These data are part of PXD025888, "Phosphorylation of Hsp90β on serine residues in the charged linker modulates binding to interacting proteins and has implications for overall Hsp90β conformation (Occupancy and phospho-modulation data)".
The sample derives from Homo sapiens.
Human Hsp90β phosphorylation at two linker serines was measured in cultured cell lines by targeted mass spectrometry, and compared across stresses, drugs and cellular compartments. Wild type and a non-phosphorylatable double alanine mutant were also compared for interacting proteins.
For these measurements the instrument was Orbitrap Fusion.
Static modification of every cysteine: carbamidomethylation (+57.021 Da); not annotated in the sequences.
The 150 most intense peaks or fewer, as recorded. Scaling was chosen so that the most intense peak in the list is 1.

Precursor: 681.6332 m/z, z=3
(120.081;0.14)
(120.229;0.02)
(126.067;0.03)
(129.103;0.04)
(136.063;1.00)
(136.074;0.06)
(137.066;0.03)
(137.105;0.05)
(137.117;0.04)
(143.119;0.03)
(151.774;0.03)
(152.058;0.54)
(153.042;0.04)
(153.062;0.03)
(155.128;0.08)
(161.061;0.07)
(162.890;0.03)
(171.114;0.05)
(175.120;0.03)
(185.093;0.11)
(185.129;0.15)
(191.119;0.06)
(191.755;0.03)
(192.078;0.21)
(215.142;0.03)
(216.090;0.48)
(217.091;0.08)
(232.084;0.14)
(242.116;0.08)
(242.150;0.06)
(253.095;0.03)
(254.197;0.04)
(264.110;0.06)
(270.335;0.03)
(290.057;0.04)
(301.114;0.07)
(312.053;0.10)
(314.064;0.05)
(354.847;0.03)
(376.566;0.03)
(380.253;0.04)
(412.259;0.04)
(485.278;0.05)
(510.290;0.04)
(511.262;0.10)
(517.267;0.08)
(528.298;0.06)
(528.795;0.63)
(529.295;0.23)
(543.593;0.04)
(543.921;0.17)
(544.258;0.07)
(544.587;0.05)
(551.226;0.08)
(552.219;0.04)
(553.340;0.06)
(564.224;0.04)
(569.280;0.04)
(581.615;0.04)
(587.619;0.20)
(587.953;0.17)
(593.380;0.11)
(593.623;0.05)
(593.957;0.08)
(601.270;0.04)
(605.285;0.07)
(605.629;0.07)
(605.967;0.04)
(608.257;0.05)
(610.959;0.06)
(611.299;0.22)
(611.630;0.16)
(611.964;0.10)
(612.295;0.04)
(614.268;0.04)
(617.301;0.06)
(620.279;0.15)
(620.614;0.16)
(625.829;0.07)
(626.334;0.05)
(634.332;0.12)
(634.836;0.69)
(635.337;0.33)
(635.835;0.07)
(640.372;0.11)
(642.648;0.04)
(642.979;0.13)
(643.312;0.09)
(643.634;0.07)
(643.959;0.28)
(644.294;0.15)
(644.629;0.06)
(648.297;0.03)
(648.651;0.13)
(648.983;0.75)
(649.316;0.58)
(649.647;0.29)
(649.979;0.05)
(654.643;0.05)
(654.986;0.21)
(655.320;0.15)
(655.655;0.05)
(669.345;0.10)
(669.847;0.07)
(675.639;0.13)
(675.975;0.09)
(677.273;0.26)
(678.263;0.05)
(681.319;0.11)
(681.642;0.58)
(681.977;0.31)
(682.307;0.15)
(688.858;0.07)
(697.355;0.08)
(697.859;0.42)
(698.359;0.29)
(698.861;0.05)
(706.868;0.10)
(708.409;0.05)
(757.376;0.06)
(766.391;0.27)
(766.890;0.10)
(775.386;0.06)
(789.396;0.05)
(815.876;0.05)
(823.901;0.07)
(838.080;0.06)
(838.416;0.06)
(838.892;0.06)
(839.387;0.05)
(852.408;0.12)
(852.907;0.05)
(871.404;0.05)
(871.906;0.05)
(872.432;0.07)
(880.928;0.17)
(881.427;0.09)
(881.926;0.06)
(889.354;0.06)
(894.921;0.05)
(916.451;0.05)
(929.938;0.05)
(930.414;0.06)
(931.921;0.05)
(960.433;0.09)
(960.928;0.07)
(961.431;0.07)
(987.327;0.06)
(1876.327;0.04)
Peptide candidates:
1. [Acetyl]-AAGGDHGS[Phospho]PDSYR[Label:13C(6)15N(4)]SPLASR[Label:13C(6)15N(4)]	99%
Mods: acetylation on the N-terminus, phosphorylation on S8, a heavy SILAC label on R13 and a heavy SILAC label on R19; Monoisotopic mass: 2041.8758 Da; Precursor error: +1.0 ppm; Bonds covered: 11 of 18; Source protein: Adenylosuccinate lyase (ADSL, P30566); Precursor neutral mass: 2041.878 Da; Residues whose order the peaks leave open: G4-H6, P9-D10, Y12-R13, P15-S18
Peak annotations: 136.07 (Y immonium) | 185.09 (b2) | 185.13 (y1) | 242.12 (b3) | 301.11 (AGGD internal) | 485.28 (y8^2) | 528.80 (y9^2) | 529.30 (y9^2 13C) | 551.23 (b6) | 552.22 (b6 13C) | 553.34 (y5) | 601.27 (y16^3) | 608.26 (b7) | 620.28 (y17^3) | 620.61 (y17^3 13C) | 625.83 (y11-H2O^2) | 626.33 (y11-H2O^2 13C) | 634.84 (y11^2) | 635.34 (y11^2 13C) | 635.84 (y11^2 13C2) | 640.37 (y6) | 643.96 (y18^3) | 644.29 (y18^3 13C) | 644.63 (y18^3 13C2) | 648.98 (precursor-H3PO4^3) | 649.32 (precursor-H3PO4^3 13C) | 649.65 (precursor-H3PO4^3 13C2) | 649.98 (precursor-H3PO4^3 13C3) | 669.35 (y12-H3PO4^2) | 669.85 (y12-H3PO4^2 13C) | 675.64 (precursor-H2O^3) | 675.98 (precursor-H2O^3 13C) | 677.27 (b8-H3PO4) | 681.64 (precursor^3) | 681.98 (precursor^3 13C) | 682.31 (precursor^3 13C2) | 697.86 (y13-H3PO4^2) | 698.36 (y13-H3PO4^2 13C) | 698.86 (y13-H3PO4^2 13C2) | 766.39 (y14-H3PO4^2) | 766.89 (y14-H3PO4^2 13C) | 823.90 (y15-H3PO4^2) | 852.41 (y16-H3PO4^2) | 852.91 (y16-H3PO4^2 13C) | 889.35 (b10-H3PO4) | 916.45 (y18-H3PO4^2) | 987.33 (b10)